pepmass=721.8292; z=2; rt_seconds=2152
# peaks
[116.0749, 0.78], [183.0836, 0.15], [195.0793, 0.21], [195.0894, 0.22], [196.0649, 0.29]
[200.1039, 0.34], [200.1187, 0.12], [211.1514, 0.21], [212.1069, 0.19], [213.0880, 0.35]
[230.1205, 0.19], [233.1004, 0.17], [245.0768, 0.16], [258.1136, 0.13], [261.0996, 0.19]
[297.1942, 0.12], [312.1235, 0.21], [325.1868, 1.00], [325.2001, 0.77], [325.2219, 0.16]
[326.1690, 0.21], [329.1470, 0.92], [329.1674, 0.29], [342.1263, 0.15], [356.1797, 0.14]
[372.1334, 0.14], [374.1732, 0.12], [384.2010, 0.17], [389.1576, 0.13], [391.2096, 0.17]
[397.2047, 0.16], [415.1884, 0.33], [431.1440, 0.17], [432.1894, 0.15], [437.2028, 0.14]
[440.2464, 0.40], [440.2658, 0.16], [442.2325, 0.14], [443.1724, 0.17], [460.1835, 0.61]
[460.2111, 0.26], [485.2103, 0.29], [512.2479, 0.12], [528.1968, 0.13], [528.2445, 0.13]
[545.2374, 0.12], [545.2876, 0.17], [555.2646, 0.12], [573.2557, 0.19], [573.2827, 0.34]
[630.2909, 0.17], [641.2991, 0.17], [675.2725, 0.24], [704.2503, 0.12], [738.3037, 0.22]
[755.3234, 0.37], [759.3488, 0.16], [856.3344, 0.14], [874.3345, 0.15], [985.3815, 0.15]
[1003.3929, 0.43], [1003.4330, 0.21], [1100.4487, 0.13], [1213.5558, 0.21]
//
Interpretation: AQEMIGEDEPLNP
How sure: firm
Mods: none
Theoretical neutral mass: 1441.6395 Da
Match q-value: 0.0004
Residues whose order the peaks leave open: A1-Q2
Marked peaks: 116.07 is y1, 230.12 is y2, 440.25 is y4, 200.10 is b2, 329.15 is b3, 460.18 is b4, 573.28 is b5, 630.29 is b6, 759.35 is b7, 874.33 is b8, 1003.39 is b9, 1100.45 is b10, 1213.56 is b11, 212.11 is y2-H2O, 213.09 is y2-NH3, 325.19 is y3-H2O, 326.17 is y3-NH3, 183.08 is b2-NH3, 312.12 is b3-NH3, 443.17 is b4-NH3, 555.26 is b5-H2O, 856.33 is b8-H2O, 985.38 is b9-H2O, 432.19 is a4, 245.08 is int ED, 258.11 is int QE, 342.13 is int DEP, 374.17 is int EMI, 415.19 is int IGED, 431.14 is int GEDE

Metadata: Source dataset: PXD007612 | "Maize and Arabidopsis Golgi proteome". The study covers Arabidopsis thaliana and Zea mays. Peptides were produced with trypsin as the protease. Spectrometer: TripleTOF 5600.